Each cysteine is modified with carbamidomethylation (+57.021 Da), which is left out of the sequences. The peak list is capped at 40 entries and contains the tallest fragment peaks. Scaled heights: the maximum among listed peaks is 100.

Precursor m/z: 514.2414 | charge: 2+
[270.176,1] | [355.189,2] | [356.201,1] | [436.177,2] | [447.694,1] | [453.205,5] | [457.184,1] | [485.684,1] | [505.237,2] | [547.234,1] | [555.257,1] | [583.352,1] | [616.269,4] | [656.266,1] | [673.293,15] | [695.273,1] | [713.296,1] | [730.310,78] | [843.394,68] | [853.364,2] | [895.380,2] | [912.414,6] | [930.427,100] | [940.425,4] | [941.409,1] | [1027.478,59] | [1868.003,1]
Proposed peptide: PSLGGYYDR
Confidence in the match: almost certain
Chemical formula: C46H66N12O15
Monoisotopic mass: 1026.4771 Da
Precursor error: -8.6 ppm
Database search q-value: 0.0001
Source protein: Peptidase A1 domain-containing protein (PDIGIT_LOCUS2820, A0A9W4U7X2)
Organism: Periconia digitata
Measured neutral mass: 1026.468 Da
Fragment ions: 930.427 [y8+], 730.310 [y6+], 843.394 [y7+], 1027.478 [p+], 673.293 [y5+], 912.414 [y8-H2O+], 453.205 [y3+], 616.269 [y4+], 505.237 [p-H2O++], 853.364 [b8+], 436.177 [y3-NH3+], 656.266 [y5-NH3+], 270.176 [a3+]

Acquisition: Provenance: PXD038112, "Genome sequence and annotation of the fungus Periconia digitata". Sample from Periconia digitata. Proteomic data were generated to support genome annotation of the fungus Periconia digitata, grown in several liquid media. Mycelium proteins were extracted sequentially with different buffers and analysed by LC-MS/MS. Recorded for this sample: strain: Y3 (CNCM I-4278); material: mycelium. Proteins were proteolysed with trypsin. Instrument = timsTOF Pro.